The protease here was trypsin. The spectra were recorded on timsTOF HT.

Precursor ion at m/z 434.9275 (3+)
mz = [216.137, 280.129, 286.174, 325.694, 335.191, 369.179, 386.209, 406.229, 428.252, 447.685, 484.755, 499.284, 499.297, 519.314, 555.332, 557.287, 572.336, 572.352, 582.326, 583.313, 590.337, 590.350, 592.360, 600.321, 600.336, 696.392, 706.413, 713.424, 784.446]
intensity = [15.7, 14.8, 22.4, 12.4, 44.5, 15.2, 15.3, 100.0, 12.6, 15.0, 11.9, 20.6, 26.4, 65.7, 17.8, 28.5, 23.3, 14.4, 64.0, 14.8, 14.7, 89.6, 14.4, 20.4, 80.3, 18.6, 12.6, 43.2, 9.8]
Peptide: [+57.0215]-AEKITLALATSK
Match probability: 45%
Lower-ranked matches: AEK[+57.0215]ITLALATSK (30%); something unlisted (25%)
Observed mass: 1301.761 Da
Explained peaks (best match):
ion	m/z
y2-H2O+	216.137
int(TLA)	286.174
y3+	335.191
b3-NH3+	369.179
b3+	386.209
y4+	406.229
b4+	499.284
y5+	519.314
y6-H2O+	572.336
b5-H2O+	582.326
b5-NH3+	583.313
y6+	590.350
b5+	600.336
b6-NH3+	696.392
b6+	713.424
b7+	784.446